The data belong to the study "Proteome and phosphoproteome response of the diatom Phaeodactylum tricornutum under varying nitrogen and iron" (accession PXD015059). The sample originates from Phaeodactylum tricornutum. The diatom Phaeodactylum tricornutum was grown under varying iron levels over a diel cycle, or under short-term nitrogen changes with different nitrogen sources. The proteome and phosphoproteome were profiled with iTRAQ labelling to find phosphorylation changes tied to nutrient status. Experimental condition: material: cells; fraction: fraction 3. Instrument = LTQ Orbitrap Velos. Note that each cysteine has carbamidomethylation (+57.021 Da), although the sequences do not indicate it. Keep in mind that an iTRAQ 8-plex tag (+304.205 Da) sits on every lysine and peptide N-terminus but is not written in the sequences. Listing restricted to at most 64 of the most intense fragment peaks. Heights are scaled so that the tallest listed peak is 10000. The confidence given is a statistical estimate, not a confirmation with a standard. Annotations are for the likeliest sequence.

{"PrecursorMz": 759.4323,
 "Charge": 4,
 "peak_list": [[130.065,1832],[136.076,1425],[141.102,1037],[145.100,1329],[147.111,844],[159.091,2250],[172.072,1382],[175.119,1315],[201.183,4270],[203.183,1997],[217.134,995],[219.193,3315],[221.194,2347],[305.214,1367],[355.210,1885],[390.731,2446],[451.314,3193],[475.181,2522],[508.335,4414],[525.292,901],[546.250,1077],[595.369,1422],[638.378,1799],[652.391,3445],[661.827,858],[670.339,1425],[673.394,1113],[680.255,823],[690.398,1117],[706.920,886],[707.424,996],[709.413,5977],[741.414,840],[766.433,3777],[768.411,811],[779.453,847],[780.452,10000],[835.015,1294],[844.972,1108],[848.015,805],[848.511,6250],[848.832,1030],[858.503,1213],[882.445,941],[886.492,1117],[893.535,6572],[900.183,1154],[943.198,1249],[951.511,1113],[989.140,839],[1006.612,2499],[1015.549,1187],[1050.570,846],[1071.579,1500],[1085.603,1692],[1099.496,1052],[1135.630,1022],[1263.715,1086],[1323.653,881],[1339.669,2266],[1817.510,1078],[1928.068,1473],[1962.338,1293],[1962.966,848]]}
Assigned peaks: 451.314: y1, 508.335: y2, 595.369: y3, 652.391: y4, 766.433: y5, 1339.669: y10, 670.339: y10^2, 886.492: y11^2, 1071.579: y14^2, 525.292: b2, 638.378: b3, 709.413: b4, 780.452: b5, 893.535: b6, 1006.612: b7, 1263.715: b9, 848.511: b10^2, 1085.603: b14^2, 661.827: y10-NH3^2, 172.072: internal-NG, 475.181: internal-PFDD, 690.398: internal-QEK, 136.076: immonium Y, 305.214: cleaved tag
Sequence: YGLAALLQEKPFDDVNGSGK
Conf.: 0.99
Lower-ranked matches: n/a
Elemental formula: C116[13C]21H220N33[15N]3O40
Precursor mass error: +3.2 ppm
Backbone bonds with an ion: 14 of 19
Observed mass: 3033.700 Da
Stretches of unproven order: Y1-G2, Q8-E9, P11-D14